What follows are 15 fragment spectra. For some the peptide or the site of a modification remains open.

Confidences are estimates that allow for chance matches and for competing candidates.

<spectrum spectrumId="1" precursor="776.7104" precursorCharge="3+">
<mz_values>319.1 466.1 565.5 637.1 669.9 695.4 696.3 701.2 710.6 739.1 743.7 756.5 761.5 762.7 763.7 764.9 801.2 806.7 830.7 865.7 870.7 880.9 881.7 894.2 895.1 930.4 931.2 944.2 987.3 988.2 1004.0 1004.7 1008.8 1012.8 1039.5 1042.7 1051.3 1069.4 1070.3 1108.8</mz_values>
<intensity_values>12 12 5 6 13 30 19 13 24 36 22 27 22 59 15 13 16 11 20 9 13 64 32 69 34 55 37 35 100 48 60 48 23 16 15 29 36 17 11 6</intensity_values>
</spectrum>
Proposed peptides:
1) [Carbamyl]-AIQWGEDGRPFHYLFYTGK (leaning)
Peak identities: y10^2 637.1 | y17^3 701.2 | y18^3 739.1 | y12^2 743.7 | y13^2 or b13^2 801.2 | y14^2 865.7 | y15^2 894.2 | y16^2 987.3 | b16^2 1012.8 | y17^2 1051.3

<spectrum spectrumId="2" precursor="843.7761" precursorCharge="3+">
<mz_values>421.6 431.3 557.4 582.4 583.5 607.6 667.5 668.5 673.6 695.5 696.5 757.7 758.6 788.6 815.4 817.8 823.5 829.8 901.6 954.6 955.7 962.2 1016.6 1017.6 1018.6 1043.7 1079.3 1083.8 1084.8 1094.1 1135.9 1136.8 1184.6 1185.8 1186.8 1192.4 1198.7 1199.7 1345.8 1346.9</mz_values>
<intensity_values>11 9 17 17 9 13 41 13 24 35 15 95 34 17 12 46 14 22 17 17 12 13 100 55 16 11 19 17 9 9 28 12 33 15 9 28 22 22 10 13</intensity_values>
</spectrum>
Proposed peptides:
1) [Carbamyl]-GSRPLLSFDPAFDELPHYALLK (fairly confident)
Peak identities: b10^2 557.4 | y5 607.6 | b6 667.5 | b6 M+1 668.5 | y11^2 673.6 | y13^2 757.7 | b14^2 788.6 | y7-H2O 823.5 | b8 901.6 | y8 954.6 | y8 M+1 955.7 | b17^2 962.2 | b9 1016.6 | b9 M+1 1017.6 | b18^2 1043.7 | b19^2 1079.3 | y9 1083.8 | y9 M+1 1084.8 | b20^2 1135.9 | b11 1184.6 | b11 M+1 1185.8 | b21^2 1192.4 | y10 1198.7 | y11 1345.8

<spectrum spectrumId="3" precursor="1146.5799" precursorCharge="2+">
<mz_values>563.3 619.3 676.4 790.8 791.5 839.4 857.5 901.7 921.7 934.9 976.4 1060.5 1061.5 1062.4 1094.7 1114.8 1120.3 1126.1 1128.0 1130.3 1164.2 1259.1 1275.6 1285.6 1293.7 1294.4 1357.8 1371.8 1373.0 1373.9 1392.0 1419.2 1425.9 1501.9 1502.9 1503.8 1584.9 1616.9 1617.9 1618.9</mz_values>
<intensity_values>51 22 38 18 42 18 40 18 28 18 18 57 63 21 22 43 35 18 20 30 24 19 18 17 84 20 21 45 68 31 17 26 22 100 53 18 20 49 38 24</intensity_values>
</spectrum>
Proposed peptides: not identified

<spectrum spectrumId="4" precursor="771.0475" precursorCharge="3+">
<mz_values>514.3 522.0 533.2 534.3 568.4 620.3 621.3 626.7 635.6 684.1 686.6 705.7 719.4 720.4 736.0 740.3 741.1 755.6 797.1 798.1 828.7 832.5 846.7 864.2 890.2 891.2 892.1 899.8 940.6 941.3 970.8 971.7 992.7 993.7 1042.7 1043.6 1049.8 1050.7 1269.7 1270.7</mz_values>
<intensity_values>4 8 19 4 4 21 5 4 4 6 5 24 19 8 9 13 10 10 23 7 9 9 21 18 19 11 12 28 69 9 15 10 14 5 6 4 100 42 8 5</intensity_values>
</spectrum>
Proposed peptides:
1) [Carbamidomethyl]-GVNWAAFHPTMPLIVSGADDR (leaning)
Peak identities: b4 514.3 | y10^2 522.0 | y5 533.2 | y5 M+1 534.3 | b5-NH3 568.4 | y6 620.3 | y6 M+1 621.3 | b11^2 635.6 | b12^2 684.1 | y13^2 686.6 | y7 719.4 | y7 M+1 720.4 | b13^2 740.3 | b14^2 797.1 | y15^2 828.7 | y8 832.5 | b15^2 846.7 | y16^2 864.2 | b16^2 890.2 | y17^2 899.8 | b8 940.6 | y18^2 992.7 | y10 1042.7 | y10 M+1 1043.6 | y19^2 1049.8 | b11 1269.7 | b11 M+1 1270.7

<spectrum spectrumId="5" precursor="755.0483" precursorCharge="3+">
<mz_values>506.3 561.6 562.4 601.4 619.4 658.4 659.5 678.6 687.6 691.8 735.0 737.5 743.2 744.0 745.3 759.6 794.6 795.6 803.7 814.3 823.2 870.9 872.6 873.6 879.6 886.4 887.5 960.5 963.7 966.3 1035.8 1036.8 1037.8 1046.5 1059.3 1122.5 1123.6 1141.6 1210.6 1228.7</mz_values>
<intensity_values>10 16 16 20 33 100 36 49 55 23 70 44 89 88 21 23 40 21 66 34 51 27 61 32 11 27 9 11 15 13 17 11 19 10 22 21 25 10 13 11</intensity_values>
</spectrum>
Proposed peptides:
1) ATFDAISK[Carbamyl]TYSYLTPDLWK (fairly confident)
Peak identities: b5 506.3 | b6-H2O 601.4 | b6 619.4 | y5 658.4 | y5 M+1 659.5 | y6 759.6 | b14-H2O^2 794.6 | b14^2 803.7 | y13^2 823.2 | y7 872.6 | y7 M+1 873.6 | y14^2 879.6 | b9-H2O 960.5 | y16-H2O^2 963.7 | b17^2 966.3 | y8 1035.8 | y8 M+1 1036.8 | y17^2 1046.5 | b18^2 1059.3 | y9 1122.5 | b10-H2O 1123.6 | b10 1141.6 | b11-H2O 1210.6 | b11 1228.7

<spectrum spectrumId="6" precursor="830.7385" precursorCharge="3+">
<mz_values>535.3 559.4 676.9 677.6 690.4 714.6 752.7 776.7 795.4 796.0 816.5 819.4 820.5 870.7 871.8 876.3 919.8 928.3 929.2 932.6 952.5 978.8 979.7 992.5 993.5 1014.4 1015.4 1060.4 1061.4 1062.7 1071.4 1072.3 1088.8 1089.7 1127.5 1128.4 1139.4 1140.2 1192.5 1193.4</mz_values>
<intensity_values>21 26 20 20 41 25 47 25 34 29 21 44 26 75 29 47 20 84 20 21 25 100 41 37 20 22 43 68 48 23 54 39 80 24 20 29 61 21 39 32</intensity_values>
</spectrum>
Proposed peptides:
1) [Carbamyl]-AVTGYTDPYTGQQISLFQAMQK (tentative)
Peak identities: b5 535.3 | y6 752.7 | y15^2 870.7 | y16^2 928.3 | y8 952.5 | y17^2 978.8 | y18^2 1060.4 | y19^2 1088.8 | y20^2 1139.4

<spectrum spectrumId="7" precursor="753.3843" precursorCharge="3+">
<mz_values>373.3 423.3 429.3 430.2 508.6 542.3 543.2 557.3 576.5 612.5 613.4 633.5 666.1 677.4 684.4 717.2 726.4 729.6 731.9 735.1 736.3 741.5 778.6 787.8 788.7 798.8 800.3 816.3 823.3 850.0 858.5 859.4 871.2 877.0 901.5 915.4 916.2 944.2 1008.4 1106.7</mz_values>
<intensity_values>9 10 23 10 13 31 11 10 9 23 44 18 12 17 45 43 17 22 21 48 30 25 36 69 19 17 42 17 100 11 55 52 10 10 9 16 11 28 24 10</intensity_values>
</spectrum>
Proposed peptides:
1) [Carbamyl]-AEEGIAAGGVMDVNTALQEVLK (doubtful)
Peak identities: b3 373.3 | y9^2 508.6 | b13-H2O^2 613.4 | y6 729.6 | y15^2 787.8 | y7 800.3 | y16^2 823.3 | y17^2 858.5 | b18-H2O^2 877.0 | y8 901.5 | y18^2 915.4 | y20^2 1008.4

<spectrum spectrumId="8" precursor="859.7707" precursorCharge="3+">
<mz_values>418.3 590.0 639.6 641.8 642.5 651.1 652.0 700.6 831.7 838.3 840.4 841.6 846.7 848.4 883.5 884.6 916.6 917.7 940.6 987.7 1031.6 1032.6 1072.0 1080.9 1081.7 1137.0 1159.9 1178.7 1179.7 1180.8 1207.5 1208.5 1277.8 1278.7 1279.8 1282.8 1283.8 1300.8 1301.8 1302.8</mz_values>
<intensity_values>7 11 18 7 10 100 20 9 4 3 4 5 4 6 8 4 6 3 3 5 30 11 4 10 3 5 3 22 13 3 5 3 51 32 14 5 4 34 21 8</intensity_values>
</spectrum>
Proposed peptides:
1) [Carbamyl]-AYLFAHAVDFVPSEENNLVGTLK (doubtful)
Peak identities: y4 418.3 | b10^2 590.0 | b11^2 639.6 | y12^2 651.1 | y13^2 700.6 | y15^2 831.7 | y8-NH3 841.6 | y9 987.7 | b9 1031.6 | b9 M+1 1032.6 | b19^2 1080.9 | b21^2 1159.9 | b10 1178.7 | b10 M+1 1179.7 | b11 1277.8 | b11 M+1 1278.7 | y12-H2O 1282.8 | y12-H2O M+1 1283.8 | y12 1300.8 | y12 M+1 1301.8

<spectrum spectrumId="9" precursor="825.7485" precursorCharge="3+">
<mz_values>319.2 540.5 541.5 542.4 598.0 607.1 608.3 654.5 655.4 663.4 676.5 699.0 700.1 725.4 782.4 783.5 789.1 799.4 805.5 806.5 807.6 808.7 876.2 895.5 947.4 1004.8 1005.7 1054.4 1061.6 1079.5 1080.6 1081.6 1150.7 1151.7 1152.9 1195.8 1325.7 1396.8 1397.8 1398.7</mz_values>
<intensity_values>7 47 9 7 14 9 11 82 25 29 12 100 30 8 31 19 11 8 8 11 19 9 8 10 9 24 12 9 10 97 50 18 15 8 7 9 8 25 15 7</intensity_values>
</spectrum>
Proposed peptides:
1) [Carbamidomethyl]-APPWVPAMGFTLAPSLGC[Carbamidomethyl]FVGSR (doubtful)
Peak identities: y3 319.2 | y10^2 540.5 | b11-H2O^2 598.0 | b11^2 607.1 | b5 608.3 | b12-H2O^2 654.5 | b12^2 663.4 | b13^2 699.0 | y6 725.4 | y7 782.4 | y7 M+1 783.5 | b17^2 876.2 | y8 895.5 | y10-H2O 1061.6 | y10 1079.5 | y10 M+1 1080.6 | y11 1150.7 | y11 M+1 1151.7 | b12 1325.7 | b13 1396.8 | b13 M+1 1397.8

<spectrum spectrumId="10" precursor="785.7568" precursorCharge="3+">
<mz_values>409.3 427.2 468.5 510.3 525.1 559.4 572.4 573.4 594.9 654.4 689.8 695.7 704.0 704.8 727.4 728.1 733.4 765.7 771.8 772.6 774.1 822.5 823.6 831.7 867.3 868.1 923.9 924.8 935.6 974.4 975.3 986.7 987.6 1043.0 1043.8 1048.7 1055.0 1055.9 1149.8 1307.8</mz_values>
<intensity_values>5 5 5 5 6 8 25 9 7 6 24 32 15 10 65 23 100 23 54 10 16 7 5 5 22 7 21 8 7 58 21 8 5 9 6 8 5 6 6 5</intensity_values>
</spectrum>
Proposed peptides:
1) [Carbamyl]-DIHTLAQLISAYSLVDPEKAK (leaning)
Peak identities: b3 409.3 | b4 510.3 | b9^2 525.1 | b10-H2O^2 559.4 | y5 572.4 | y5 M+1 573.4 | b11-H2O^2 594.9 | y12^2 654.4 | y19^3 695.7 | y20-H2O^3 727.4 | y20^3 733.4 | b7 822.5 | y15^2 831.7 | y16^2 867.3 | y17^2 923.9 | b8 935.6 | y18^2 974.4 | y9 986.7 | y9 M+1 987.6 | y19^2 1043.0 | b9 1048.7 | y10 1149.8 | y12 1307.8

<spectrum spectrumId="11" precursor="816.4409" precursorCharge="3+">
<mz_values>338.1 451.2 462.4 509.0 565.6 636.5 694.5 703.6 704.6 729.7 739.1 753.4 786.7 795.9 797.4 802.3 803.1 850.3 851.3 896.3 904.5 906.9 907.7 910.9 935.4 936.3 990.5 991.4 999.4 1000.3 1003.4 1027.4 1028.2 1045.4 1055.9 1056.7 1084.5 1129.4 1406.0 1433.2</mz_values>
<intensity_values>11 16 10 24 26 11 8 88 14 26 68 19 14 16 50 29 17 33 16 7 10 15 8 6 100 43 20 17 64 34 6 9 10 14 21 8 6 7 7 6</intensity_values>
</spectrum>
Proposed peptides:
1) [Carbamyl]-FFLQGIQLNTILPDARDPAFK (fairly confident)
Peak identities: b2 338.1 | b3 451.2 | y4 462.4 | y9^2 509.0 | y10^2 565.6 | b5 636.5 | y13^2 729.7 | y20^3 753.4 | y15^2 850.3 | y16^2 906.9 | y17^2 935.4 | b8 990.5 | y18^2 999.4 | y19^2 1055.9

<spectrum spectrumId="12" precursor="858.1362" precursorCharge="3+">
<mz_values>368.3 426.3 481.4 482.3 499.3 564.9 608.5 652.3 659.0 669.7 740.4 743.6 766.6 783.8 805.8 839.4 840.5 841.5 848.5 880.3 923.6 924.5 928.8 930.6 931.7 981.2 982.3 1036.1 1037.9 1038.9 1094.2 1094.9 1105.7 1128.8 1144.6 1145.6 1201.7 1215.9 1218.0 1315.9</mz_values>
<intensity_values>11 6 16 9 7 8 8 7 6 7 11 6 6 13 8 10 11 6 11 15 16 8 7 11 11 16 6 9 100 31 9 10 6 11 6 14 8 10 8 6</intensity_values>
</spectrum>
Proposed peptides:
1) [Carbamyl]-QITIIDSPSFIVSPLNSSSALALR (tentative)
Peak identities: b3-H2O 368.3 | b4-H2O 481.4 | b4 499.3 | y11^2 564.9 | y12^2 608.5 | y17^2 880.3 | y18^2 923.6 | b17^2 928.8 | y19^2 981.2 | y20^2 1037.9 | y21^2 1094.2 | y11 1128.8 | y22^2 1144.6 | b10 1145.6 | y12 1215.9

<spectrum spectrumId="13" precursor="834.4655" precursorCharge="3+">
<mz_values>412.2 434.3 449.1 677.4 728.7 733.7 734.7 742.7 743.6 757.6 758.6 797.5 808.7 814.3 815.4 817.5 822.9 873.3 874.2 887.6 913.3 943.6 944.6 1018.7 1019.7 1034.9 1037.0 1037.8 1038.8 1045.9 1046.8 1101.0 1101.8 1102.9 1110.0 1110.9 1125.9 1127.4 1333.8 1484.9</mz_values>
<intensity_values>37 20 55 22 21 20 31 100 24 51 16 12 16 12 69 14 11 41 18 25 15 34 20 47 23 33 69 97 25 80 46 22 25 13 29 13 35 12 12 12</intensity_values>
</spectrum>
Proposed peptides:
1) [Carbamidomethyl]-LLQPPAPIMPLDTNWPLLTVSK (tentative)
Peak identities: b3 412.2 | y4 434.3 | b6 677.4 | y13^2 742.7 | y7 757.6 | y7 M+1 758.6 | b15^2 873.3 | b8 887.6 | y16^2 913.3 | y8 943.6 | y8 M+1 944.6 | b9 1018.7 | b9 M+1 1019.7 | b18^2 1034.9 | y19^2 1045.9 | y20^2 1110.0 | b20-H2O^2 1125.9

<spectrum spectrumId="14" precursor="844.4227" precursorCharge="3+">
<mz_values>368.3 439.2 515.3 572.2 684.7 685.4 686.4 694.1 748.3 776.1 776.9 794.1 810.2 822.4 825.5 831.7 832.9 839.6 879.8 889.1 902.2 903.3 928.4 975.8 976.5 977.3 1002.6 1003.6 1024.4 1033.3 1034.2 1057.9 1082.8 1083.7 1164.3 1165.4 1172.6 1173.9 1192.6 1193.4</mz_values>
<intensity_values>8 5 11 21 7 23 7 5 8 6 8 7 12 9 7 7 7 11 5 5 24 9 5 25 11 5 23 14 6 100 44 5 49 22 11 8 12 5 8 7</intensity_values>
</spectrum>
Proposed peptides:
1) FGYVDFESAEDLEK[Carbamidomethyl]ALELTGLK (doubtful)
2) FGYVDFESAEDLEKALE[Carbamidomethyl]LTGLK (doubtful)
3) FGYVDFESAED[Carbamidomethyl]LEKALELTGLK (doubtful)
4) FGYVDFESAE[Carbamidomethyl]DLEKALELTGLK (doubtful)
The peaks do not settle the modification site.
Peak identities, assuming the first: b3 368.3 | a4 439.2 | y9^2 515.3 | y12^2 694.1 | y14^2 794.1 | b15^2 879.8 | y16^2 902.2 | y17^2 975.8 | y18^2 1033.3 | b18^2 1057.9 | y19^2 1082.8 | y20^2 1164.3 | y21^2 1192.6

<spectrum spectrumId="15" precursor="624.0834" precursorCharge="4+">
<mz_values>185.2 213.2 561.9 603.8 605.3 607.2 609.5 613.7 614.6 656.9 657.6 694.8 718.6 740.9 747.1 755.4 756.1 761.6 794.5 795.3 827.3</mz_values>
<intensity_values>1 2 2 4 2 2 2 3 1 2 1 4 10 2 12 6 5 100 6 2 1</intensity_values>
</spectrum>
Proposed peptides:
1) LVEALC[Carbamidomethyl]AEHQINLIK[Carbamyl]VDDNKK (doubtful)
2) [Carbamyl]-LVEALC[Carbamidomethyl]AEHQINLIKVDDNKK (doubtful)
3) LVEALC[Carbamidomethyl]AEHQINLIKVDDNK[Carbamyl]K (doubtful)
The peaks do not settle the modification site.
Peak identities, assuming the first: y6 718.6

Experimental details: The study covers Homo sapiens and Mus musculus. The study asks how polyglutamine-expanded huntingtin disrupts translation, leading to ribosome pausing, collisions and eIF5A depletion in Huntington's disease models. Proteomics was done on isolated polysomes, including RNase-digested polysomes, and on detergent-resistant aggregate fractions from HD mouse brain and cultured cells. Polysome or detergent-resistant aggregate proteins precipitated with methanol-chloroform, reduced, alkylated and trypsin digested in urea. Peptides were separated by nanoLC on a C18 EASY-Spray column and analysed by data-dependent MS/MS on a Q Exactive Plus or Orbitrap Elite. The peptides come from proteins digested with trypsin. Fragments were measured at unit resolution, so match them within 0.5 m/z.